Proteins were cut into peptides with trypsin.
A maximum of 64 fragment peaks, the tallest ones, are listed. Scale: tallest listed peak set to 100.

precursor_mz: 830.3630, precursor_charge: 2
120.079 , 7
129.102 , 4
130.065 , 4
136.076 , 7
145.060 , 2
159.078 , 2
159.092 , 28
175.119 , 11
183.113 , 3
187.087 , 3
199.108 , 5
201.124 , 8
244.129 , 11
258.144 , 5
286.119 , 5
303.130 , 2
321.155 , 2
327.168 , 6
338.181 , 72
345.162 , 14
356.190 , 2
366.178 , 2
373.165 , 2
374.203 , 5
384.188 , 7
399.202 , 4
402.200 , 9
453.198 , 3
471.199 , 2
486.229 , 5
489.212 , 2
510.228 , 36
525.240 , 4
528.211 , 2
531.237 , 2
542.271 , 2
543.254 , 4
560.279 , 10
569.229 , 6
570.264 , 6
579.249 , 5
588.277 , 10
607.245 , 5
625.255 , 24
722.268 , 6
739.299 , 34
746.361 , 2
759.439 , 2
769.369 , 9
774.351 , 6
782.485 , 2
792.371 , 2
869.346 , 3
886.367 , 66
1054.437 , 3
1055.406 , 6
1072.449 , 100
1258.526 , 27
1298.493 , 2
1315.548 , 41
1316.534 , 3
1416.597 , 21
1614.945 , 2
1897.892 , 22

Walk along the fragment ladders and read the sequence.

Neutral mass 1658.711 Da (precursor m/z 830.3630, 2+).

y ladder, starting at 19.018 for water plus a proton, read from the C-terminus:
y1 175.119: +156.101 = R
y2 338.181: +163.062 = Y
y4 510.228: +172.047 = a gap consistent with D + G
y5 625.255: +115.027 = a gap consistent with D
y6 739.299: +114.044 = N
y7 886.367: +147.068 = F
y8 1072.449: +186.082 = W
y9 1258.526: +186.077 = W
y10 1315.548: +57.022 = G
y11 1416.597: +101.049 = T
From the last y ion to the intact peptide (MH+): 243.12 = a gap consistent with D + K, or R + S

The b-ion series, read from the N-terminus, with a start of 1.007 (one proton):
b2 145.060: +144.053 = a gap consistent with G + S
b3 244.129: +99.069 = V
b5 402.200: +158.071 = a gap consistent with A + S, or G + T
b6 588.277: +186.077 = W
b7 774.351: +186.074 = W

Sequence with mass gaps: <144.053>VTGWWFN<115.027><172.047>YR.

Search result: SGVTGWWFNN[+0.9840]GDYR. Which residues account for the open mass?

144.053 Da is SG, whose residues add up to 144.053.
115.027 Da is N[+0.9840], whose residues add up to 115.027.
172.047 Da is GD, whose residues add up to 172.048.
The peptide's calculated mass is 1658.711 Da.

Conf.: near certain
Identified fragments: 120.079: Imm-F, 136.076: Imm-Y, 145.060: b(2), 159.078: int TG, 159.092: Imm-W, 175.119: y(1), 183.113: int VT-H2O, 201.124: int VT, 244.129: b(3), 258.144: int GVT, 321.155: y(2)-NH3, 327.168: b(4)-H2O, 338.181: y(2), 373.165: int WW, 374.203: a(5), 384.188: b(5)-H2O, 402.200: b(5), 510.228: y(4), 528.211: y(8)-NH3++, 531.237: int TGWW, 560.279: a(6), 570.264: b(6)-H2O, 588.277: b(6), 607.245: y(5)-H2O, 625.255: y(5), 722.268: y(6)-NH3, 739.299: y(6), 746.361: a(7), 774.351: b(7), 869.346: y(7)-NH3, 886.367: y(7), 1054.437: y(8)-H2O, 1072.449: y(8), 1258.526: y(9), 1315.548: y(10), 1416.597: y(11)